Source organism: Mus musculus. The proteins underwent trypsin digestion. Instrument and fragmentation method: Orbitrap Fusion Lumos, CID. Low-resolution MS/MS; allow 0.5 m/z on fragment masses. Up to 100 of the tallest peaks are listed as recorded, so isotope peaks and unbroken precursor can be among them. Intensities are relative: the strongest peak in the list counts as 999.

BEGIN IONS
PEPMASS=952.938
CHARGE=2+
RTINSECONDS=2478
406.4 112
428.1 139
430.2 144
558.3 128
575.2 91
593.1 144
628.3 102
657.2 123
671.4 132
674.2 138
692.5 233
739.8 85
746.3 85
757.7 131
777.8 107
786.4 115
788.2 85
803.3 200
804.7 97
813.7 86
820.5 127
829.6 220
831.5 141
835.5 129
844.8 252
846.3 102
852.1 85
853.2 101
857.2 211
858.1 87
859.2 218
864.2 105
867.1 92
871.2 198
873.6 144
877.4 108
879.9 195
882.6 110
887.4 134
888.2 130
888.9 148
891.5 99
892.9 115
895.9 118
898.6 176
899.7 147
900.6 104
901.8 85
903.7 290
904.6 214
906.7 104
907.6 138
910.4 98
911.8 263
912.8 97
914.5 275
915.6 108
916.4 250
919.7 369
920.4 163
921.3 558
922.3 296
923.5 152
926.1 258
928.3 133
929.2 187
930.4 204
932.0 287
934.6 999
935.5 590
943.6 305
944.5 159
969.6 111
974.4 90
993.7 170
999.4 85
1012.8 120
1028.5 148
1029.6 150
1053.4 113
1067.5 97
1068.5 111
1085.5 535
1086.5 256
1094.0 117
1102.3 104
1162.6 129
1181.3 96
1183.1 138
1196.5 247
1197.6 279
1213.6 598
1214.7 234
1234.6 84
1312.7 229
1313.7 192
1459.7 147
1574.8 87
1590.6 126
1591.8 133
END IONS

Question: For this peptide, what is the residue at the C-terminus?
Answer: K (lysine).

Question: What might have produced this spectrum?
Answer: {"ENSDFVQGNGADLQDPAK": "very high"}

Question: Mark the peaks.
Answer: 1213.6 y12, 1085.5 y11, 943.6 parent-H2O++, 914.5 y9, 1086.5 y11 isotope, 1214.7 y12 isotope, 1312.7 y13, 803.3 b7-NH3, 1313.7 y13 isotope, 1028.5 y10, 1459.7 y14, 593.1 b5, 430.2 y4, 831.5 y16++, 428.1 b4-H2O, 1591.8 b15 isotope, 671.4 y6, 558.3 y5, 820.5 b7, 1590.6 b15, 786.4 y7, 1068.5 y11-NH3, 877.4 b8, 915.6 y9 isotope, 1067.5 y11-H2O, 575.2 b5-H2O, 974.4 b9-NH3, 1574.8 y15, 1234.6 b12

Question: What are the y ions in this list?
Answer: y4, y5, y6, y7, y9, y10, y11, y12, y13, y14, y15 and y16.

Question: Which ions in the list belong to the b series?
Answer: b5, b7, b8, b12 and b15.